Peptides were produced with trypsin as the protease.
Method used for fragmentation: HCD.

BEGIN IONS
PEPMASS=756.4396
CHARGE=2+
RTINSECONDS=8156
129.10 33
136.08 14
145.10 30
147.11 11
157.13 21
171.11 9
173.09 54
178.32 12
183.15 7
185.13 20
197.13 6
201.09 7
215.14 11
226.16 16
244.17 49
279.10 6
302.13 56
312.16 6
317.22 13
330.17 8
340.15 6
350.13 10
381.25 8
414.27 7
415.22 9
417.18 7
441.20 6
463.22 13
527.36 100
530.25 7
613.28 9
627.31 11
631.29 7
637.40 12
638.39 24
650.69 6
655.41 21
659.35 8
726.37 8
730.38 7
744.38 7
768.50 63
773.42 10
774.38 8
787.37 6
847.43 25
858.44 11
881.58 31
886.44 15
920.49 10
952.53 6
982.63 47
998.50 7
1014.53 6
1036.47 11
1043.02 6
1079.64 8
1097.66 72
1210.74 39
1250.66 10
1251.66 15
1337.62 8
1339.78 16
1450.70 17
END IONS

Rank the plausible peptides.
TAELDTLLQPLGIK (0.99)

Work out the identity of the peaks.
129.10 [y1-H2O] | 145.10 [a2] | 147.11 [y1] | 171.11 [LG internal] | 173.09 [b2] | 197.13 [TL-H2O internal] | 201.09 [AE internal] | 215.14 [TL internal] | 302.13 [b3] | 312.16 [LDT-H2O internal] | 317.22 [y3] | 330.17 [LDT internal] | 381.25 [PLGI internal] | 415.22 [b4] | 527.36 [y5] | 530.25 [b5] | 613.28 [b6-H2O] | 631.29 [b6] | 638.39 [y6-NH3] | 655.41 [y6] | 726.37 [b7-H2O] | 744.38 [b7] | 768.50 [y7] | 881.58 [y8] | 982.63 [y9] | 1079.64 [y10-H2O] | 1097.66 [y10] | 1210.74 [y11] | 1339.78 [y12]